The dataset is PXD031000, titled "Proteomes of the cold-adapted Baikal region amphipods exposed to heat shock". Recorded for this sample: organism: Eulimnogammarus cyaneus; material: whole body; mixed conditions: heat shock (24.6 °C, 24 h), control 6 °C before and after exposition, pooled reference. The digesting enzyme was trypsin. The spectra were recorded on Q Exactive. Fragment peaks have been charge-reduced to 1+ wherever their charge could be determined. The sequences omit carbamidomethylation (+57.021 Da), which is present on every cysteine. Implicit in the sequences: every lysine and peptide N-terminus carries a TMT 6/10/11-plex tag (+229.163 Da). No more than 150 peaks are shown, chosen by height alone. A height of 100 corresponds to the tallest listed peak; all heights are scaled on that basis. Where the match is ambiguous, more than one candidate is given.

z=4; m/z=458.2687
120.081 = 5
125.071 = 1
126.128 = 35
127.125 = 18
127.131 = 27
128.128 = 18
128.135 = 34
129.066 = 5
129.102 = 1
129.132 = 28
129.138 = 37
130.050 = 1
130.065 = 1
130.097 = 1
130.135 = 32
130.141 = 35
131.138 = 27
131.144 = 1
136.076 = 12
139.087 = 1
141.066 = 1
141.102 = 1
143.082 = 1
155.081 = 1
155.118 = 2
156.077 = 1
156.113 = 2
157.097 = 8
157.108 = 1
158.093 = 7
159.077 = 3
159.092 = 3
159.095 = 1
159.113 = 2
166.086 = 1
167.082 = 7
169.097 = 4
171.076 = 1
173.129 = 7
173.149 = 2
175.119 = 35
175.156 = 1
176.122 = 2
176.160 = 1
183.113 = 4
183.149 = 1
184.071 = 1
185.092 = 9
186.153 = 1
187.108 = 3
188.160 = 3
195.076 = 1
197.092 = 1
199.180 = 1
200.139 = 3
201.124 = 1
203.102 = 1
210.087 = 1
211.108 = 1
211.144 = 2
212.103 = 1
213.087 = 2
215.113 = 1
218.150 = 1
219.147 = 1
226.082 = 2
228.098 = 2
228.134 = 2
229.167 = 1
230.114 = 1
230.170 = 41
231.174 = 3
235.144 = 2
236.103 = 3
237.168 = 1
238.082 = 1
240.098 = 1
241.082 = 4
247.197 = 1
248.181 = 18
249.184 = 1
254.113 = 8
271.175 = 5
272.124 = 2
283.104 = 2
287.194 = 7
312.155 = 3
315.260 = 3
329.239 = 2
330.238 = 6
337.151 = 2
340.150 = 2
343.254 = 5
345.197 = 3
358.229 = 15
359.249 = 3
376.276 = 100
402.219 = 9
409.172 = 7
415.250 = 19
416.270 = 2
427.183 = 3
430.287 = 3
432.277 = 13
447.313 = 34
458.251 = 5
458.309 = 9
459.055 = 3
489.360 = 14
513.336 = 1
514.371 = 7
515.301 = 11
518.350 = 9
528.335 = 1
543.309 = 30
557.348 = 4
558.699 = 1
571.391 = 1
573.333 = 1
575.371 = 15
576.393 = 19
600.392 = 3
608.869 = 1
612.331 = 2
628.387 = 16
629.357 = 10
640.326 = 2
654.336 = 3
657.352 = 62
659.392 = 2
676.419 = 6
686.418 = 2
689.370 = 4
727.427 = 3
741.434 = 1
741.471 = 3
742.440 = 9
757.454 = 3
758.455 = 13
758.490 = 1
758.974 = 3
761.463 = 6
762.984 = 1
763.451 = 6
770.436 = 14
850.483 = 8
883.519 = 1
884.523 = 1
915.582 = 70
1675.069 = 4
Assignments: 376.276 = y1, 447.313 = y2, 518.350 = y3, 575.371 = y4, 676.419 = y5, 763.451 = y6, 850.483 = y7, 287.194 = b1, 358.229 = b2, 415.250 = b3, 543.309 = b4, 657.352 = b5, 770.436 = b6, 883.519 = b7, 359.249 = y1-NH3, 430.287 = y2-NH3, 659.392 = y5-NH3, 640.326 = b5-NH3, 629.357 = a5, 742.440 = a6, 129.066 = int AG, 141.066 = int TG-H2O, 143.082 = int AA, 157.097 = int PS-CO, 159.077 = int TG, 167.082 = int PS-H2O, 183.149 = int IP-CO, 185.092 = int PS, 200.139 = int NI-CO, 211.144 = int IP, 212.103 = int TGA-H2O, 228.134 = int NI, 230.114 = int TGA, 254.113 = int PSS-H2O, 272.124 = int PSS, 230.170 = whole tag, 126.128 = tag reporter, 127.125 = tag reporter, 127.131 = tag reporter, 128.128 = tag reporter, 128.135 = tag reporter, 129.132 = tag reporter, 129.138 = tag reporter, 130.135 = tag reporter, 130.141 = tag reporter, 131.138 = tag reporter, 131.144 = tag reporter, 231.174 = whole tag iso1
First choice: GAGQNIIPSSTGAAK, 0.99
Chemical formula: C73[13C]8H138N20[15N]2O25
Theoretical neutral mass: 1829.0413 Da
Mass error: +2.4 ppm
Intensity explained: 63%
Order not shown by the fragments: none